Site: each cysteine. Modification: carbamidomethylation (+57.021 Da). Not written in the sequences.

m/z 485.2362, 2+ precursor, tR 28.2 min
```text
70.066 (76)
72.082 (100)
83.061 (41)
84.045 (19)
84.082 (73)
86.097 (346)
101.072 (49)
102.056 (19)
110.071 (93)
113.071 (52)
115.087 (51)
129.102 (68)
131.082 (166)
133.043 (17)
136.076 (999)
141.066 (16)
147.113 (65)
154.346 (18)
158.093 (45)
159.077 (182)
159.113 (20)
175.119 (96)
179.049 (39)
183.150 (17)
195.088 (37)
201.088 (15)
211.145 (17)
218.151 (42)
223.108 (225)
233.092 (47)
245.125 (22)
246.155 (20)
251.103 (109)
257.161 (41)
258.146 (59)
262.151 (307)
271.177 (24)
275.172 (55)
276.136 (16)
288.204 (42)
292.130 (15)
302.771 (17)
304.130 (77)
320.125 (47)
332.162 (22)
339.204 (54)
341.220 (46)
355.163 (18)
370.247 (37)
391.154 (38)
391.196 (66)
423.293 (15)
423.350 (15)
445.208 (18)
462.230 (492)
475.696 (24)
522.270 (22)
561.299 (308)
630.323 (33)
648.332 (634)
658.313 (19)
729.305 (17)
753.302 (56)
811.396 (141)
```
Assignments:
y1: 175.119
y2: 262.151
y3: 391.196
y4: 462.230
y5: 561.299
y6: 648.332
y7: 811.396
b2: 159.077
y1-NH3: 158.093
y2-NH3: 245.125
y4-NH3: 445.208
y4-NH3++: 223.108
y6-H2O: 630.323
b2-H2O: 141.066
b3-H2O: 304.130
a2: 131.082
internal AE: 201.088
internal SY-H2O: 233.092
internal SY: 251.103
internal SVA: 258.146
Imm-V: 72.082
Imm-E-H2O: 84.045
Imm-E: 102.056
Imm-Y: 136.076
Assignment: ASYSVAESR - 99%
Formula: C40H64N12O16; Monoisotopic mass: 968.4563 Da; Share of listed intensity explained: 70%; Bond coverage: 7 of 8; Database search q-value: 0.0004; Observed mass: 968.458 Da; Order not shown by the fragments: A1-S2

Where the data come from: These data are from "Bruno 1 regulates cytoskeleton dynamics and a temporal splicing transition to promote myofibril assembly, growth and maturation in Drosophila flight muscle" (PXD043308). Biological source: Drosophila melanogaster. Conditions of this sample: material: flight muscle. The digestion used trypsin. The mass spectrometer used was Q Exactive HF, with HCD as the fragmentation method.